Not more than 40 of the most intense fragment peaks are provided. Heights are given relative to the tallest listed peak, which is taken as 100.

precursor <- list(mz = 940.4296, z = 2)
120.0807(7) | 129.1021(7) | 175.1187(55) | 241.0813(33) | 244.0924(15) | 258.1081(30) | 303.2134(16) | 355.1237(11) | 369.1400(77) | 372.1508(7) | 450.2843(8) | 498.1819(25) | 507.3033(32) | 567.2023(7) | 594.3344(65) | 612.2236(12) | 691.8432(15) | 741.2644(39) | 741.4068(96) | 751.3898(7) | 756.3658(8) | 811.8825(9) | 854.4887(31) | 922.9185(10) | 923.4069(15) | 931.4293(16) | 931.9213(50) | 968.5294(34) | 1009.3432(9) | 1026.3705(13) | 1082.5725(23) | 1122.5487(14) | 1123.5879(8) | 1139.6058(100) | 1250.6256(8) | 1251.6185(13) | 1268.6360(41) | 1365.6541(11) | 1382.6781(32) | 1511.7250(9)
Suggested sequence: (pyro)-QEQENEGNNIFSGFKR, probability 0.99
Calculated monoisotopic mass: 1878.8497 Da; Mass error: -2.7 ppm; Intensity explained: 82%; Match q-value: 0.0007; Measured neutral mass: 1878.845 Da
Annotated peaks:
120.08: immonium F
175.12: y1
241.08: b2
244.09: int. EN
258.11: int. EQ
303.21: y2
369.14: b3
372.15: int. QEN
450.28: y3
498.18: b4
507.30: y4
594.33: y5
612.22: b5
691.84: y12^2
741.26: b6
741.41: y6
756.37: y13^2
811.88: y14-NH3^2
854.49: y7
931.43: precursor-H2O^2
931.92: precursor-NH3^2
968.53: y8
1009.34: b9-NH3
1026.37: b9
1082.57: y9
1250.63: y11-H2O
1251.62: y11-NH3
1268.64: y11
1365.65: y12-NH3
1382.68: y12
1511.73: y13

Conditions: Proteolytic enzyme: trypsin. Measured on Q Exactive HF (HCD).